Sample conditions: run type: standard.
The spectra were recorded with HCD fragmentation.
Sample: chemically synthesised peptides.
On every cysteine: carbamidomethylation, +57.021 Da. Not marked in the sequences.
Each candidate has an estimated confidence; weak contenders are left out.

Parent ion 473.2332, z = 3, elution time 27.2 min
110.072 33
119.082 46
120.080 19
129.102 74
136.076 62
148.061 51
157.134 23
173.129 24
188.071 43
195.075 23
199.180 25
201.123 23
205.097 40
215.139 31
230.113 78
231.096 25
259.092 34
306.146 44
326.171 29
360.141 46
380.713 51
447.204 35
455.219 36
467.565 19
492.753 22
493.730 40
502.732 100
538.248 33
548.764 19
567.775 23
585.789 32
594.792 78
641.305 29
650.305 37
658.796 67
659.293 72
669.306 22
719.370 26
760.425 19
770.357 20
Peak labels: 205.10 is y1; 306.15 is y2; 669.31 is y5; 770.36 is y6; 502.73 is y8^2; 538.25 is y9^2; 594.79 is y10^2; 230.11 is b2; 493.73 is y8-18^2; 585.79 is y10-18^2; 650.31 is y11-17^2; 326.17 is b3-17; 467.57 is precursor-17^3; 110.07 is imm H
Top candidate: TQLAPHTPHETW (prob. 0.99)
Calculated monoisotopic mass: 1416.6786 Da
Observed mass: 1416.678 Da
Residues whose order the peaks leave open: T1-Q2, P5-H6, P8-E10